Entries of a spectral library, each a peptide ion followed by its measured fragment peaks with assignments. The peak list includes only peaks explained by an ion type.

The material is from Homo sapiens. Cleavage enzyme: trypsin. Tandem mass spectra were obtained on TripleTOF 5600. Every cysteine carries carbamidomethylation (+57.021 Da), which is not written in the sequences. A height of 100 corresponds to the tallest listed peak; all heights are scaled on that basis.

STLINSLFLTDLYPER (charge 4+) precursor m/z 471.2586
86.095(32) <L/I immonium>,
136.079(28) <Y immonium>,
161.098(7) <a2>,
175.114(28) <y1>,
233.164(21) <int. LF-CO>,
261.162(9) <int. LF>,
284.160(16) <b3-H2O>,
287.144(7) <y2-NH3>,
302.169(21) <b3>,
304.164(9) <y2>,
341.221(7) <int. LIN>,
384.193(9) <y3-NH3>,
401.208(100) <y3>,
503.258(7) <int. LYPE>,
564.288(49) <y4>,
598.334(11) <b6-H2O>,
599.319(21) <b6-NH3>,
616.333(16) <b6>,
677.386(21) <y5>,
712.401(7) <b7-NH3>,
729.437(9) <b7>,
792.425(14) <y6>,
858.490(5) <b8-H2O>,
876.477(9) <b8>,
893.448(44) <y7>
Reliability: confident, 99%

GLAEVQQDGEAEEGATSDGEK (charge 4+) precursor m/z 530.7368
86.099(42) <L/I immonium>,
102.056(28) <E immonium>,
143.121(77) <a2>,
258.111(28) <int. GEA>,
300.155(21) <int. AEV>,
333.179(32) <y3>,
448.209(35) <y4>,
470.261(21) <b5>,
535.232(51) <y5>,
636.284(100) <y6>,
726.372(30) <b7>,
746.345(23) <y8-H2O>,
875.375(28) <y17^2+>,
893.352(28) <y9>,
1022.421(16) <y10>,
1027.460(21) <b10>,
1093.464(21) <y11>
Reliability: confident, 99%